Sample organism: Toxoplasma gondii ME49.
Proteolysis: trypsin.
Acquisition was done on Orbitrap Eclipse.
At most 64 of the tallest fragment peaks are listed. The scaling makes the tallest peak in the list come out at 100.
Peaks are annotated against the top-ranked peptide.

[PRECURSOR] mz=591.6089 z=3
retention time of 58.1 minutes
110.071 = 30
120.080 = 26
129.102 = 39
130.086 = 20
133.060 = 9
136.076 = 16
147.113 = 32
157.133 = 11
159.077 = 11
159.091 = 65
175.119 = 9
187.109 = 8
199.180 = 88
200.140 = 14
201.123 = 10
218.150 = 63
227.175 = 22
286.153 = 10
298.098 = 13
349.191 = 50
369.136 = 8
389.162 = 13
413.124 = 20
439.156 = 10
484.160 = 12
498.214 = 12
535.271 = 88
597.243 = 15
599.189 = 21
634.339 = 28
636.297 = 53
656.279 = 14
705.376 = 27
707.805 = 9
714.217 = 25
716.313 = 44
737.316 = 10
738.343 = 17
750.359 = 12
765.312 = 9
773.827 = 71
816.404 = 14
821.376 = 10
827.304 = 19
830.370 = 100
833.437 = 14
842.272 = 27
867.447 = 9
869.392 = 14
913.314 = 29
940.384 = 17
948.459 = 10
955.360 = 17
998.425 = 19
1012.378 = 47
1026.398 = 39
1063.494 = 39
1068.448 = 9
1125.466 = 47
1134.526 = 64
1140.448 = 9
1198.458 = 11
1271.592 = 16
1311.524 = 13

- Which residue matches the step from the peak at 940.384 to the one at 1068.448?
  The gap comes to 128.064. The residue that fits is glutamine (Q), residue mass 128.059.

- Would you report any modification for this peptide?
  Yes, the peptide bears carbamidomethylation on C4.

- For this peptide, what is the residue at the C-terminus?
  Lysine, written K.

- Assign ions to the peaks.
  110.07 → Imm-H
129.10 → y1-H2O
130.09 → y1-NH3
147.11 → y1
159.09 → Imm-W
199.18 → a2
200.14 → y2-H2O
201.12 → y2-NH3
218.15 → y2
227.18 → b2
286.15 → int VW
298.10 → int C(cam)H
349.19 → y3
369.14 → int C(cam)HA
389.16 → int WMA
413.12 → int DC(cam)H
439.16 → int HADD
484.16 → int DC(cam)HA
535.27 → y4
634.34 → y5
636.30 → y11^2
705.38 → y6
707.81 → y12-NH3^2
716.31 → y12^2
765.31 → y13-NH3^2
773.83 → y13^2
816.40 → y7-NH3
830.37 → y14^2
833.44 → y7
940.38 → b8
948.46 → y8
1063.49 → y9
1068.45 → b9
1134.53 → y10
1271.59 → y11

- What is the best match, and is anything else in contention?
  1. ILDC(cam)HADDQAVWMAK, probability 99%

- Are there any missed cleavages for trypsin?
  Count: 0.

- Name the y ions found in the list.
  y1, y2, y3, y4, y5, y6, y7, y8, y9, y10, y11, y12, y13 and y14.